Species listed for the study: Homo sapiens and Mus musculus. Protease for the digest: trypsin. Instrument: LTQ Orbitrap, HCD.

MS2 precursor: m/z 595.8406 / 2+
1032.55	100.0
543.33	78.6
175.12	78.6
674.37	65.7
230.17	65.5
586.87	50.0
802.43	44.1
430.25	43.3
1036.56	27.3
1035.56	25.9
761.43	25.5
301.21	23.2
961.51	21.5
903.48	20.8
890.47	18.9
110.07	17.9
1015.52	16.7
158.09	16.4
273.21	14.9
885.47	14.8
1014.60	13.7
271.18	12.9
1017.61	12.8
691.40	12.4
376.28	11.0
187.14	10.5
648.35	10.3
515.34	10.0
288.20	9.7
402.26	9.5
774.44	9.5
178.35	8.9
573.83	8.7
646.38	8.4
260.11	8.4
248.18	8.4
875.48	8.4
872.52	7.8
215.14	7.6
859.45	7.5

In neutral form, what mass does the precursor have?
First m/z − 1.00728, then × 2: 1189.667 Da.

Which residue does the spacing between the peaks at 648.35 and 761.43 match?
gap=113.08; residue=leucine or isoleucine (L/I); residue mass=113.08

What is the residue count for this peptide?
A total of 8 residues.

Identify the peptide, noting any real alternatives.
[+229.1629]-AELMQTLR
P(correct): 99%

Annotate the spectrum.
{"158.09": "y1-NH3", "175.12": "y1", "187.14": "int(TL-CO)", "215.14": "int(TL)", "230.17": "whole tag", "260.11": "int(MQ)", "271.18": "y2-NH3", "273.21": "a1", "288.20": "y2", "301.21": "b1", "402.26": "a2", "430.25": "b2", "515.34": "a3", "543.33": "b3", "646.38": "a4", "648.35": "y5", "674.37": "b4", "761.43": "y6", "774.44": "a5", "802.43": "b5", "875.48": "a6", "885.47": "b6-H2O", "890.47": "y7", "903.48": "b6"}

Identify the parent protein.
Small ribosomal subunit protein mS33 (MRPS33, Q9Y291, Homo sapiens), residues 59 to 66.

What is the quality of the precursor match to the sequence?
Theory gives m/z 595.8419; the error is then -2.1 ppm.

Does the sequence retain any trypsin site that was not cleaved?
No.

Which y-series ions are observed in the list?
y1, y2, y5, y6 and y7.